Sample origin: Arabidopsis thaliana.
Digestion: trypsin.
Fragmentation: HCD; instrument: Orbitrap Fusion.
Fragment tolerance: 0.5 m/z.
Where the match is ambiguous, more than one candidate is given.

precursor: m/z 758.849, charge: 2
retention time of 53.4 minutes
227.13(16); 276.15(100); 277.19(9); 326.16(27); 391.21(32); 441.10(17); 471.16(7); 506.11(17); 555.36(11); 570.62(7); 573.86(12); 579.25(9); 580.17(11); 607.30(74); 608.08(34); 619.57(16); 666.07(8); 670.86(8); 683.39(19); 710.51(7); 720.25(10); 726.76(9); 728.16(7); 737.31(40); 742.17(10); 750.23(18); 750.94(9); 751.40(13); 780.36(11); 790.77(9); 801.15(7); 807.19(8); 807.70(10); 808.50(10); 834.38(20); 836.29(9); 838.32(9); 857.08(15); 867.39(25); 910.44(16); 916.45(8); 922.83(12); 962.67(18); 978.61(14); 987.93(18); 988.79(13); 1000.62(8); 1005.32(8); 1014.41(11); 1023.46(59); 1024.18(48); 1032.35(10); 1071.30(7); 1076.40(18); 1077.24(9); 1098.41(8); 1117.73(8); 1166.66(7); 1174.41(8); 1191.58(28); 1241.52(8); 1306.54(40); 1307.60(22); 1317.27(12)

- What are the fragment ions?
  y_2: 276.15
y_5: 607.30
y_11: 1306.54
y_3: 391.21
y_10: 1191.58
b_3: 326.16
y_11 isotope: 1307.60
y_7: 834.38
b_6: 683.39
y_9: 1076.40
b_4: 441.10
y_4: 506.11
b_8: 910.44
b_7-NH3: 780.36
b_5: 555.36
y_6: 720.25
y_9 isotope: 1077.24
b_11: 1241.52
y_12++: 710.51

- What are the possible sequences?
  PLDDNQNITDDTR
Confidence: very strong, 99%

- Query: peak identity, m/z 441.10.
  The ion b_4 gives the peak at m/z 441.10; it corresponds to the first 4 residues (PLDD), charge 1+.

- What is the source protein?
  Phosphoglycerate kinase 2, chloroplastic (At1g56190, P50318), residues 101 to 113; it is shared, with other genes numbering 1.

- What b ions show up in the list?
  b3, b4, b5, b6, b8 and b11.